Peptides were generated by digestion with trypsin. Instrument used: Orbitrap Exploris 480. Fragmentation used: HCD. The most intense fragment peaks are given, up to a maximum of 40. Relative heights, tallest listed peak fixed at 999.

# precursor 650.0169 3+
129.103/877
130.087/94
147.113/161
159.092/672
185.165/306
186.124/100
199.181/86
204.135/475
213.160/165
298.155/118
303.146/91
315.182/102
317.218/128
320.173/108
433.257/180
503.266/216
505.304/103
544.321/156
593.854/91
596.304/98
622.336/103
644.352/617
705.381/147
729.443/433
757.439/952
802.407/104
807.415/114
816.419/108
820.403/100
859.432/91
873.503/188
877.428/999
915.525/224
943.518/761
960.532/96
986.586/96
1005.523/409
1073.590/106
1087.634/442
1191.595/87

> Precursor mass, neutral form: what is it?
Applying (m/z − 1.00728) × 3 yields 1947.029 Da.

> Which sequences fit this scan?
YRIPNIWKGDAESTIGK [very strong, 99%]

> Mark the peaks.
y1-H2O 129.103 | y1-NH3 130.087 | y1 147.113 | immonium W 159.092 | y2-H2O 186.124 | y2 204.135 | b2-NH3 303.146 | int(WK) 315.182 | y3 317.218 | b2 320.173 | b3 433.257 | y10(2+) 503.266 | y5 505.304 | y11(2+) 596.304 | b10(2+) 622.336 | b5 644.352 | y7 705.381 | a6 729.443 | b6 757.439 | b14-H2O(2+) 807.415 | b14(2+) 816.419 | y8 820.403 | y9 877.428 | a7 915.525 | b7 943.518 | y10 1005.523 | y11 1191.595

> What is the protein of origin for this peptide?
Elongation factor 2 (fusA, Q6LXI2, Methanococcus maripaludis), residues 265 to 281.

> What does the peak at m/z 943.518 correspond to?
m/z 943.518, ion b7, the first 7 residues (YRIPNIW), charge 1+.

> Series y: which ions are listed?
y1, y2, y3, y5, y7, y8, y9, y10 and y11.

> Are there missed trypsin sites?
2, C-terminal to R2 and K8.